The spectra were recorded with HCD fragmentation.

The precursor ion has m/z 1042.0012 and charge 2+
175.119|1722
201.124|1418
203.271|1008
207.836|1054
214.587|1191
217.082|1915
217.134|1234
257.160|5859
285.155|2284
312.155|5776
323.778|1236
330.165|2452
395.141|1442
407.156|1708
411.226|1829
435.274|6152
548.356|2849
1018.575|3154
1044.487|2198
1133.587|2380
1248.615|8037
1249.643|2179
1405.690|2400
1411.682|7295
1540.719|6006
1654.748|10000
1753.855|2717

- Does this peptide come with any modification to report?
  Negative.

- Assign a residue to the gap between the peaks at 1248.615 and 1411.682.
  That is a gap of 163.067, so it matches tyrosine (Y) (residue mass 163.063).

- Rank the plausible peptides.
  * ESLVNEYDDNGEGIILFR	99%

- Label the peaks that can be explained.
  y1 (175.119), y3 (435.274), y4 (548.356), y9 (1018.575), y10 (1133.587), y11 (1248.615), y12 (1411.682), y13 (1540.719), y14 (1654.748), y15 (1753.855), b2 (217.082), b3 (330.165), b3-H2O (312.155), b4-H2O (411.226), SL internal (201.124), NEY internal (407.156)

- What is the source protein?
  Protein disulfide-isomerase A3 (PDIA3, P30101), residues 190 to 207.

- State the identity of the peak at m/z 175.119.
  m/z 175.119, ion y1, the last residue (R), charge 1+.

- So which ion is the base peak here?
  m/z 1654.748 represents y14, namely the last 14 residues (NEYDDNGEGIILFR), charge 1+.